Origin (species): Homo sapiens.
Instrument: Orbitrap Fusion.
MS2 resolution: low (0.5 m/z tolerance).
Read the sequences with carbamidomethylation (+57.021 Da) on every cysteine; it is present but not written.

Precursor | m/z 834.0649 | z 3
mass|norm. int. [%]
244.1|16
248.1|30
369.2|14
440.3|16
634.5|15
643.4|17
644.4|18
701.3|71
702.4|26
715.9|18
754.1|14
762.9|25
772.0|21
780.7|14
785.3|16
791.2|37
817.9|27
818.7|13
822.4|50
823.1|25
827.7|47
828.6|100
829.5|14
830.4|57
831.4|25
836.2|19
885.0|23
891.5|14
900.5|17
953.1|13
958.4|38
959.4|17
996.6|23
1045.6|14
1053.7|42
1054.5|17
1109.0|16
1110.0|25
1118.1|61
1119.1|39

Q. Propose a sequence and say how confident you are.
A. EK[Label:13C(6)15N(2)]ENSK[Label:13C(6)15N(2)]R[Label:13C(6)15N(4)]EEEEQQEGGFASPR[Label:13C(6)15N(4)]
Assignment confidence: secure, 99%

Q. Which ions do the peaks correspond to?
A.
248.1	b2-H2O
369.2	y3
440.3	y4
634.5	b10-H2O++
643.4	b10++
644.4	y6
701.3	y7
702.4	y7 isotope
762.9	b12-H2O++
772.0	b12++
791.2	y20+++
830.4	y8
831.4	y8 isotope
836.2	b13++
885.0	y15++
891.5	b14-H2O++
900.5	b14++
953.1	y16++
958.4	y9
959.4	y9 isotope
996.6	y17++
1053.7	y18++
1109.0	y19-H2O++
1110.0	b19++
1118.1	y19++

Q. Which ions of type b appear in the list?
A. b10, b12, b13, b14 and b19.